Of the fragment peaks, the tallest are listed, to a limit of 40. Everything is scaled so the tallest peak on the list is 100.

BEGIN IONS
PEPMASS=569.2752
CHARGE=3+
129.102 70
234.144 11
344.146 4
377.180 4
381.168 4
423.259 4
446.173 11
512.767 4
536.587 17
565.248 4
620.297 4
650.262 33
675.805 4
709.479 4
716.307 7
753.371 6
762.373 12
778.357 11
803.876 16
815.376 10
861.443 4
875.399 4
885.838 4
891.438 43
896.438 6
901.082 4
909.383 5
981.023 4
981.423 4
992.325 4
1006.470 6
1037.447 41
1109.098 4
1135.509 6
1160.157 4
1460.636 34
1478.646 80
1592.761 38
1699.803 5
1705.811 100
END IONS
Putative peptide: VKEDVEDIKDDGESK (0.99)
Molecular formula: C70H116N18O31
Mass error: -0.9 ppm
Backbone bonds with an ion: 8 of 14
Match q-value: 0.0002
Residues the ladder does not order: E3-V5, D10-E13, S14-K15
Annotation: 234.144 y2, 650.262 y6, 778.357 y7, 891.438 y8, 1006.470 y9, 1135.509 y10, 1478.646 y13, 803.876 y14^2, 815.376 b7, 129.102 y1-H2O, 381.168 y7-NH3^2, 1460.636 y13-H2O, 1705.811 p, 344.146 int. EDV

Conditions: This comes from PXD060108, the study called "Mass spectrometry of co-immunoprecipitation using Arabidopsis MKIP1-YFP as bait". The sample is from Arabidopsis thaliana. Sample conditions: strain: Col-0; extract: anti-YFP co-immunoprecipitate. The sample was digested using trypsin. Which instrument? Q Exactive. Where isotope peaks gave a fragment's charge, it was converted to its singly charged m/z.